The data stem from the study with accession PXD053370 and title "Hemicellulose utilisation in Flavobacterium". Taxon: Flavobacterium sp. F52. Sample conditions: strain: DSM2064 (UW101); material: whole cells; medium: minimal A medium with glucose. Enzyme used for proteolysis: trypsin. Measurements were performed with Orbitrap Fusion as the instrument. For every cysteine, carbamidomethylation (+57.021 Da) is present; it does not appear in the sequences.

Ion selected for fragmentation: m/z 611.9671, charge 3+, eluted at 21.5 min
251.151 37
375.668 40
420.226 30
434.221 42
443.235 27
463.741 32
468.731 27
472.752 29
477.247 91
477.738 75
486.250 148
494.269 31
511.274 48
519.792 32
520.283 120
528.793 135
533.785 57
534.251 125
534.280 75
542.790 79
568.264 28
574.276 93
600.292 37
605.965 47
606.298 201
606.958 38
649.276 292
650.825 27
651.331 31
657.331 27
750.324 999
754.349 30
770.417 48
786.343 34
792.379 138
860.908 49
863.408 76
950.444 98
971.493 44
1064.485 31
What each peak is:
750.324,y6
649.276,y5
606.298,p-NH3+++
486.250,b8++
792.379,y13++
534.251,y4
950.444,y8
574.276,y14+++
477.247,b4-NH3
542.790,b9++
863.408,y7
477.738,b8-NH3++
534.280,b9-NH3++
533.785,b9-H2O++
860.908,y14++
770.417,b6
605.965,p-H2O+++
971.493,b8
434.221,b7-NH3++
375.668,y6++
251.151,b2
494.269,b4
1064.485,y9
651.331,b11++ isotope
650.825,b11++
657.331,b5
Peptide call: LHDKYLNSITDETER, very strong
Calculated monoisotopic mass: 1832.8905 Da | Mass error: -6.0 ppm | Matched intensity: 82% | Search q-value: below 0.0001 | Residues whose order the peaks leave open: D3-K4, E12-R15